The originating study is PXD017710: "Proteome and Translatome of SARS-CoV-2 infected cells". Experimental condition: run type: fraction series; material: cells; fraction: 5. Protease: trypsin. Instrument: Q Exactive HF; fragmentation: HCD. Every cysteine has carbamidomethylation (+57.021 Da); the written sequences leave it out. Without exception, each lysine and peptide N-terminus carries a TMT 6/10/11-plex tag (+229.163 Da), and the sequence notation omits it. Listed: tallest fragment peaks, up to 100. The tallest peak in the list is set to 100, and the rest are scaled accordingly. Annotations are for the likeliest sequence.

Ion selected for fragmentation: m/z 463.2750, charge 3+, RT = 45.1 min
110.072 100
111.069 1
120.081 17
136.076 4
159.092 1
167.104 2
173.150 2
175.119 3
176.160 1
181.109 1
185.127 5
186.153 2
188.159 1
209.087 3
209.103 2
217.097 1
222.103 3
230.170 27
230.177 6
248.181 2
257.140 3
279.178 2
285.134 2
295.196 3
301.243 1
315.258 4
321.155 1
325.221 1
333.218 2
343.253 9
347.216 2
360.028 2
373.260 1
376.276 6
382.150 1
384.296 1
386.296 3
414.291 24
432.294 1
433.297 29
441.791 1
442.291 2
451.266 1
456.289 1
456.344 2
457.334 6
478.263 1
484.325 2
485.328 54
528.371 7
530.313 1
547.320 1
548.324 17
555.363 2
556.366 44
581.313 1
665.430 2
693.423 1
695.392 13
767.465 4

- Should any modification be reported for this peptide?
  No reportable modification.

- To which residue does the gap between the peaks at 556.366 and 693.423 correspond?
  The gap amounts to 137.057; the matching residue is histidine (H) at residue mass 137.059.

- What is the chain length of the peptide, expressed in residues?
  It has 9 residues.

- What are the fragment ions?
  - 110.072: imm(H)
- 120.081: imm(F)
- 181.109: int. AH-CO
- 209.103: int. AH
- 230.170: tag ion
- 257.140: int. HF-CO
- 285.134: int. HF
- 315.258: a1
- 343.253: b1
- 347.216: b5++
- 376.276: y1
- 386.296: a2
- 414.291: b2
- 433.297: y2
- 457.334: a3
- 478.263: b7++
- 485.328: b3
- 528.371: a4
- 530.313: y3-H2O
- 548.324: y3
- 556.366: b4
- 665.430: a5
- 693.423: b5
- 695.392: y4

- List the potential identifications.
  LAAAHFDGK, 99%

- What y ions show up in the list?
  y1, y2, y3 and y4.

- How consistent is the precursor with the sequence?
  The calculated m/z comes out at 463.2748, for an error of +0.5 ppm.

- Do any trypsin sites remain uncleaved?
  None present.

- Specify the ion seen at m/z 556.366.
  Ion: b4. m/z: 556.366. Corresponds to the first 4 residues (LAAA), charge 1+.